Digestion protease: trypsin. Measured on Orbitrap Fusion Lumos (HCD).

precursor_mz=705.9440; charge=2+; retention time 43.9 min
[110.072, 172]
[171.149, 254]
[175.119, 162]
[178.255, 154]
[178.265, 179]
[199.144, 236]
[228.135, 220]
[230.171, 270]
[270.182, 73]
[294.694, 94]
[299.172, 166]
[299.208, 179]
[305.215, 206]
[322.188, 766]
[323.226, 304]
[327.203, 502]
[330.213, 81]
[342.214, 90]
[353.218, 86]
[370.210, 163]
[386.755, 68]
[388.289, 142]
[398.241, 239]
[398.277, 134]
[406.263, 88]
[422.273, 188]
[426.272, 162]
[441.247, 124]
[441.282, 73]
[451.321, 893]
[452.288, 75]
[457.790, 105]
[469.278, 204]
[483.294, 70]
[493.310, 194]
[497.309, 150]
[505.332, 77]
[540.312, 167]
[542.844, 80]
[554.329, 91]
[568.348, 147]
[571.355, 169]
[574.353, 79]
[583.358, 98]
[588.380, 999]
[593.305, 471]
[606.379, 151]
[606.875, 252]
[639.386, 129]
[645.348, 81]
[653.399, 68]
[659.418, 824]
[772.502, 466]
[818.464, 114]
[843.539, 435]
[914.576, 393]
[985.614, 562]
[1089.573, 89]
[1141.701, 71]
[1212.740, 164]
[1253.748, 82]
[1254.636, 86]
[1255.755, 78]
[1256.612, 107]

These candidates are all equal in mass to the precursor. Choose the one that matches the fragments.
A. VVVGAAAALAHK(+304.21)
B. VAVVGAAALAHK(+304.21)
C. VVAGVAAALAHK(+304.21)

C, namely VVAGVAAALAHK(+304.21).

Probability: 0.99
Peaks accounted for: 588.380 = y2; 451.321 = y1; 659.418 = y3; 322.188 = internal LAH; 985.614 = y7; 327.203 = b4; 772.502 = y4; 843.539 = y5; 914.576 = y6; 171.149 = a2; 606.875 = y10++; 199.144 = b2; 228.135 = internal VAG; 305.215 = tag ion; 493.310 = y7++; 299.208 = a4; 110.072 = Imm-H; 571.355 = y9++; 299.172 = internal AGVA; 1212.740 = y10; 426.272 = b5; 497.309 = b6; 568.348 = b7; 398.277 = a5; 639.386 = b8; 457.790 = y6++; 542.844 = y8++; 270.182 = b3; 1141.701 = y9